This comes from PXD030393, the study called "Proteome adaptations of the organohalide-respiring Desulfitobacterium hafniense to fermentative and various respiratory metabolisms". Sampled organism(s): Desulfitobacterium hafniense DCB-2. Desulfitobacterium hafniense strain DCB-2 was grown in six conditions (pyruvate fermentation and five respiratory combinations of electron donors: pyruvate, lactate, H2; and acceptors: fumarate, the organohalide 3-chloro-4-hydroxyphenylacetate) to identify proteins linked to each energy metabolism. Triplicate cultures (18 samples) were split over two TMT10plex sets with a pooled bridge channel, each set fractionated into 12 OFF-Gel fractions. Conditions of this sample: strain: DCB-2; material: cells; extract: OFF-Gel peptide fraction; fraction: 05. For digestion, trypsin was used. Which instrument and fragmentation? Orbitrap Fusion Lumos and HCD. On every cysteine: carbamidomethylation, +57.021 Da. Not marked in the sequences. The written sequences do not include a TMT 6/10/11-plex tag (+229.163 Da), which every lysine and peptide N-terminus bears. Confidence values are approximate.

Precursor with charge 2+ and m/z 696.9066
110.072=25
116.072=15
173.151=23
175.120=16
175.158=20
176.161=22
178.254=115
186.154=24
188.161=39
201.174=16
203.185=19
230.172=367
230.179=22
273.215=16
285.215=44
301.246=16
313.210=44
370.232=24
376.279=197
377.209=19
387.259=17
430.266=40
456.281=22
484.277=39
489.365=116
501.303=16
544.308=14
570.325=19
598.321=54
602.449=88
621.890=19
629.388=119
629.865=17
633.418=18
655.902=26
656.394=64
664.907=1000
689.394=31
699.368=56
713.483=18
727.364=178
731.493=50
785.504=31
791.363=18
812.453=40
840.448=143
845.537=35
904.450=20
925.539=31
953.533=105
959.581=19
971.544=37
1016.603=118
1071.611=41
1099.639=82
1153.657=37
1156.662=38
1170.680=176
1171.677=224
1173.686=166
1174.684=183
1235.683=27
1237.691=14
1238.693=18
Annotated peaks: y1 376.28, y2 489.37, y3 602.45, y4 731.49, y5 845.54, y6 959.58, y7 1016.60, b1 377.21, b5 791.36, b6 904.45, y4-18 713.48, b2-64 370.23, b3-64 484.28, b4-64 598.32, b5-64 727.36, b6-64 840.45, b7-64 953.53, p-64(2+) 664.91, tag ion 230.17
Best candidate: M(+15.99)GNNELLK
Confidence: 0.90
Monoisotopic mass: 1391.7848 Da | Matched intensity: 55% | Backbone bonds with an ion: 7 of 7 | Species: Desulfitobacterium hafniense | Residues the ladder does not order: none